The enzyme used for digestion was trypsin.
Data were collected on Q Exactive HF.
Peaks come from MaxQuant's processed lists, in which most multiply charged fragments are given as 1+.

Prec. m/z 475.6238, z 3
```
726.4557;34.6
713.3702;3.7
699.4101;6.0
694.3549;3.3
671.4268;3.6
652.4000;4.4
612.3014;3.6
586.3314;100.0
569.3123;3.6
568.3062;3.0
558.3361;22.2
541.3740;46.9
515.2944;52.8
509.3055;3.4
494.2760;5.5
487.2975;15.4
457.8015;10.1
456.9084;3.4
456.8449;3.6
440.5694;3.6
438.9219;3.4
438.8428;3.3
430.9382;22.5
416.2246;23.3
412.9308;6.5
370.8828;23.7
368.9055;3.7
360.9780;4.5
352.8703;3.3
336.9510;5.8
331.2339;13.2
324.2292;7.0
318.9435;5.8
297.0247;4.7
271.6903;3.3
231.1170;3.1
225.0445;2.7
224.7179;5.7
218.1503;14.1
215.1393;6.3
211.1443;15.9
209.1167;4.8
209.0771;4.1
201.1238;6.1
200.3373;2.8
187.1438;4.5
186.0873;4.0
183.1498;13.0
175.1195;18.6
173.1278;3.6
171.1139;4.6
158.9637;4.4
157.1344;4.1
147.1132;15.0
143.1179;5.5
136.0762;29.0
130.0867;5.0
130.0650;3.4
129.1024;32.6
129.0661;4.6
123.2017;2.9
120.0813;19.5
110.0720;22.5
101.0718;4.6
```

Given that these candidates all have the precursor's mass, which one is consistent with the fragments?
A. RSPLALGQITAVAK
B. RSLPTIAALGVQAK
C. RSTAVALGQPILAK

Candidate C, RSTAVALGQPILAK.

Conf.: secure, 99%
Fragment assignments:
101.0718,imm. Q
129.1024,y1-H2O
130.0867,y1-NH3
143.1179,int(AV-CO)
147.1132,y1
171.1139,int(AV)
183.1498,int(PI-CO)
186.0873,int(GQ)
201.1238,y2-NH3
211.1443,int(PI)
218.1503,y2
324.2292,int(PIL)
331.2339,y3
416.2246,b4
487.2975,a5
515.2944,b5
541.3740,y5
558.3361,a6
569.3123,b6-NH3
586.3314,b6
652.4000,y6-NH3
699.4101,b7
726.4557,y7